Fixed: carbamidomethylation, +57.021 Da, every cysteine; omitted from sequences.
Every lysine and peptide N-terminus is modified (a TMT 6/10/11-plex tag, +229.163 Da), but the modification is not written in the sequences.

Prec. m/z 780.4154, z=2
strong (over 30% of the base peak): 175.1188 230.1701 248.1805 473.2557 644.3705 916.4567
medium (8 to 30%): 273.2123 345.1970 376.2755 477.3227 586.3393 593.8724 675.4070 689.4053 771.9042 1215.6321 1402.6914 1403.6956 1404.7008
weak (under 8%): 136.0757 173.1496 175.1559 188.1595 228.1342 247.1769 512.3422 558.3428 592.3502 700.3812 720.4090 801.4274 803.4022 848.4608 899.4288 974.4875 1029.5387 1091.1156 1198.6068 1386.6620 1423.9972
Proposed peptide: DQINTDLNLER (99%)
Modified residues: only the fixed ones; Matched intensity: 53%; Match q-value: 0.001; Neutral mass: 1558.816 Da; Termini: one end was not made by the enzyme
Identified fragments:
| m/z | ion |
|---|---|
| 175.12 | y1 |
| 228.13 | internal IN |
| 230.17 | cleaved tag |
| 345.20 | b1 |
| 473.26 | b2 |
| 558.34 | a3 |
| 586.34 | b3 |
| 644.37 | y5 |
| 700.38 | b4 |
| 771.90 | precursor-17(2+) |
| 801.43 | b5 |
| 899.43 | b6-17 |
| 916.46 | b6 |
| 974.49 | y8 |
| 1029.54 | b7 |
| 1198.61 | y10-17 |
| 1215.63 | y10 |

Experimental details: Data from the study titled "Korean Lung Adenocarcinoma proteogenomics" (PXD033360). The sample was prepared from Homo sapiens. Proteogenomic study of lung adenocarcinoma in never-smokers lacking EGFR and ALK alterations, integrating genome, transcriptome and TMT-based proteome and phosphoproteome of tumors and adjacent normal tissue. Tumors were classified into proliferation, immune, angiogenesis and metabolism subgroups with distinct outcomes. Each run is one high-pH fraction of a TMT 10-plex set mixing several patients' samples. Sample conditions: material: lung tissue; clinical group: never-smoker lung adenocarcinoma without EGFR or ALK alteration; extract: tryptic peptides, high-pH reversed-phase fraction, global proteome; fraction: 16. Enzyme: trypsin. Which instrument and fragmentation? Q Exactive and HCD.